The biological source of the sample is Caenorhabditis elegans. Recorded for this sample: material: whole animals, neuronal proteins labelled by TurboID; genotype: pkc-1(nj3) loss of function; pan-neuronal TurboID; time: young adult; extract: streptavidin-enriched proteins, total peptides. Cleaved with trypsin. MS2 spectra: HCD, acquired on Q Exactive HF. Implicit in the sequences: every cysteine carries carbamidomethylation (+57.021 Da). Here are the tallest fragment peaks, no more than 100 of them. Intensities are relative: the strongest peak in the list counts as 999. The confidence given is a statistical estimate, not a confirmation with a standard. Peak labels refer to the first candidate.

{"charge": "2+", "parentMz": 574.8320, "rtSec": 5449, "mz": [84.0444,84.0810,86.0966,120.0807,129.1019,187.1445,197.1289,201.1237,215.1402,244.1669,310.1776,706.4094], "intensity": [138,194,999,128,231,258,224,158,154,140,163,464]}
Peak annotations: y2 (310.1776), y6 (706.4094), b2 (215.1402), y1-H2O (129.1019), b2-H2O (197.1289), a2 (187.1445), E-H2O immonium (84.0444), K-NH3 immonium (84.0810), L/I immonium (86.0966)
Top hit: LTEVPSVIYK
How sure: probable
Mods: none | Calculated monoisotopic mass: 1147.6489 Da | Error: +0.5 ppm | Explained intensity: 87% | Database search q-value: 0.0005 | Protein match: Leucine-rich repeat protein soc-2 (soc-2, Q22875) | Location: 154-163 | Neutral mass: 1147.649 Da | Order not fixed by the main ion series: L1-T2, E3-V4, P5-I8, Y9-K10